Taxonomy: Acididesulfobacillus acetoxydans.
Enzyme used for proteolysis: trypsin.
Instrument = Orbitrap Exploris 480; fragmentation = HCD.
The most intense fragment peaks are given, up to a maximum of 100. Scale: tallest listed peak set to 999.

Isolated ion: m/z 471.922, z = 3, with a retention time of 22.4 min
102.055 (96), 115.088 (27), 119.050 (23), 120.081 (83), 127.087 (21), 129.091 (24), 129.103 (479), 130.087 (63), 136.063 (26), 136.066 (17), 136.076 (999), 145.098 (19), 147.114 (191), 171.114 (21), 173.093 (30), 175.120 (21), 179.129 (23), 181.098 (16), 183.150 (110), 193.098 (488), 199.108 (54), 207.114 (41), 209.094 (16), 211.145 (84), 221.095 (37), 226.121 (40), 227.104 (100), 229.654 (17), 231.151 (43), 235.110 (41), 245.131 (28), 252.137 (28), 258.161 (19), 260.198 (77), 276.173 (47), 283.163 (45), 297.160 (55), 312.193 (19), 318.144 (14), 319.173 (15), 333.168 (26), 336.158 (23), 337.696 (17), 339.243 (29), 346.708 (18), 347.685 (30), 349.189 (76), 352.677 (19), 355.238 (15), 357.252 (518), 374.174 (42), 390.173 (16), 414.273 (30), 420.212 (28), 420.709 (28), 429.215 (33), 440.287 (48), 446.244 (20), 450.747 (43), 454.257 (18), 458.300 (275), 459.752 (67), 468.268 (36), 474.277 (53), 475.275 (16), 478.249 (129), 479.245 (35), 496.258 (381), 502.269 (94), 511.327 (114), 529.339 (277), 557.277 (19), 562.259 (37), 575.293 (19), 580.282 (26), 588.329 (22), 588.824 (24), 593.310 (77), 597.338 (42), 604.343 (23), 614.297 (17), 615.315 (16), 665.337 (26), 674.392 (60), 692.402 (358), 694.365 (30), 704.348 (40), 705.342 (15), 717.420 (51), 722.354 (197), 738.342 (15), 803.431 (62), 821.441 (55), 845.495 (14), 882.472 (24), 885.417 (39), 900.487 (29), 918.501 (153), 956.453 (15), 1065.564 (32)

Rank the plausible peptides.
GYKFPEYATPIK (prob. 99%)

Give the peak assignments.
102.06	imm(E)
120.08	imm(F)
129.10	y1-H2O
130.09	y1-NH3
136.08	imm(Y)
145.10	internal-AT-CO
147.11	y1
171.11	internal-TP-CO
173.09	internal-AT
179.13	y3^2
181.10	internal-TP-H2O
183.15	internal-PI-CO
193.10	a2
199.11	internal-TP
207.11	internal-YA-CO
209.09	internal-PE-H2O
211.15	internal-PI
221.10	b2
227.10	internal-PE
229.65	y4^2
235.11	internal-YA
245.13	internal-FP
260.20	y2
276.17	internal-KF
297.16	b5^2
312.19	internal-TPI
318.14	internal-YAT-H2O
336.16	internal-YAT
337.70	y6-H2O^2
339.24	y3-H2O
346.71	y6^2
349.19	b3
352.68	b6-H2O^2
357.25	y3
374.17	internal-FPE
440.29	y4-H2O
450.75	y8-H2O^2
458.30	y4
459.75	y8^2
478.25	b4-H2O
496.26	b4
502.27	internal-KFPE
511.33	y5-H2O
529.34	y5
575.29	b5-H2O
588.33	y10-H2O^2
588.82	y10-NH3^2
593.31	b5
597.34	y10^2
674.39	y6-H2O
692.40	y6
694.37	a6
704.35	b6-H2O
722.35	b6
803.43	y7-H2O
821.44	y7
885.42	b7
900.49	y8-H2O
918.50	y8
956.45	b8
1065.56	y9

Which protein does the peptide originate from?
Ferredoxin-NADP+ reductase (DEACI_2509, A0A8S0VXP4), residues 267 to 278.

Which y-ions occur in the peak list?
y1, y2, y3, y4, y5, y6, y7, y8, y9 and y10.

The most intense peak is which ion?
m/z 136.076 represents imm(Y), namely the immonium ion of tyrosine.

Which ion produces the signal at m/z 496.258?
m/z 496.258 corresponds to b4, i.e. the first 4 residues (GYKF), charge 1+.